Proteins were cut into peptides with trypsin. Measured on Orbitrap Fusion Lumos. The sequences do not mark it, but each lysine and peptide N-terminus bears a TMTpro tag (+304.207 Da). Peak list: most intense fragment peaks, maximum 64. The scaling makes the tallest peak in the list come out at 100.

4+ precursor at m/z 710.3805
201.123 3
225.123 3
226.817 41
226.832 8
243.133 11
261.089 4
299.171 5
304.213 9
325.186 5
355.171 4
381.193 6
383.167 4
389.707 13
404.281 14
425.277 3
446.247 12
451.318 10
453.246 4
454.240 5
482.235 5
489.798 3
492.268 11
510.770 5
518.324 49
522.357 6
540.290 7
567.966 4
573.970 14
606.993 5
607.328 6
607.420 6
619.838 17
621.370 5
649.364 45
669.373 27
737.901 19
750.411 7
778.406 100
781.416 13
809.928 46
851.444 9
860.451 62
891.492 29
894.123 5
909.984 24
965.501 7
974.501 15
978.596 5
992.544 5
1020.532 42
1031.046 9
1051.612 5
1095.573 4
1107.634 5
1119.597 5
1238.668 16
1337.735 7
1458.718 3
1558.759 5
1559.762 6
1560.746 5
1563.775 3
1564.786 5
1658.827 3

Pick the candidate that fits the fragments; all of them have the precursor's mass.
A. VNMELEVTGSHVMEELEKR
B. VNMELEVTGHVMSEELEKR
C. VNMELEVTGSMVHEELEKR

A, which is VNMELEVTGSHVMEELEKR.

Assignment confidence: firm, 99%
Peak assignments: 201.123 = int VT, 225.123 = int EL-H2O, 243.133 = int EL, 261.089 = int ME, 304.213 = y(2)++, 383.167 = int TGSH, 404.281 = b(1), 425.277 = y(4)++, 489.798 = y(5)++, 492.268 = y(9)+++, 518.324 = b(2), 540.290 = y(11)+++, 573.970 = y(12)+++, 606.993 = y(13)+++, 607.328 = y(13)+++ M+1, 607.420 = y(2), 619.838 = y(7)++, 621.370 = a(3), 649.364 = b(3), 669.373 = y(8)++, 737.901 = y(9)++, 750.411 = a(4), 778.406 = b(4), 781.416 = y(10)++, 809.928 = y(11)++, 851.444 = y(12)-H2O++, 860.451 = y(12)++, 891.492 = b(5), 909.984 = y(13)++, 965.501 = y(14)-H2O++, 974.501 = y(14)++, 992.544 = a(6), 1020.532 = b(6), 1031.046 = y(15)++, 1095.573 = y(16)++, 1107.634 = y(6), 1119.597 = b(7), 1238.668 = y(7), 1337.735 = y(8)